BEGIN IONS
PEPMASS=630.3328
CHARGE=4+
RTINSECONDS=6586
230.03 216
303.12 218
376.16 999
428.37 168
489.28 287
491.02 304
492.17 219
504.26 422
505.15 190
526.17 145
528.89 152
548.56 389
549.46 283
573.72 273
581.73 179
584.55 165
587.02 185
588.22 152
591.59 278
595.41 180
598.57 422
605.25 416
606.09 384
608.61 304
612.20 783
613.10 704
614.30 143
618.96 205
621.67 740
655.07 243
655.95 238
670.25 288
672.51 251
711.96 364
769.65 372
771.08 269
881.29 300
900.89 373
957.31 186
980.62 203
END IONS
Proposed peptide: [TMT6plex]-FYPEDVAEELIQDITQK[TMT6plex] plus a sodium ion in place of a proton (+21.982 Da), site not determined
Probability: 90%
Measured neutral mass: 2517.302 Da
Labelled peaks:
mz,ion
376.16,y1
504.26,y2
605.25,y3
303.12,y3^2+
428.37,y5^2+
670.25,y9^2+
769.65,y11^2+
881.29,b5
655.07,b9^2+
711.96,b10^2+
900.89,b13^2+
957.31,b14^2+
581.73,b8-18^2+
505.15,y2 iso1

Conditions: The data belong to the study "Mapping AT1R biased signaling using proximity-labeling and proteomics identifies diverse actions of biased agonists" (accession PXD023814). Species of origin: Homo sapiens. Experimental condition: material: cells (streptavidin-enriched proximity-labeled proteins); genotype: doxycycline-inducible AT1R-APEX overexpression; extract: biotin-streptavidin enrichment; method: TMT multiplexed labeling, Orbitrap. The proteins were cleaved with trypsin. Fragmentation: CID. Fragment masses are of low resolution, good to about 0.5 m/z.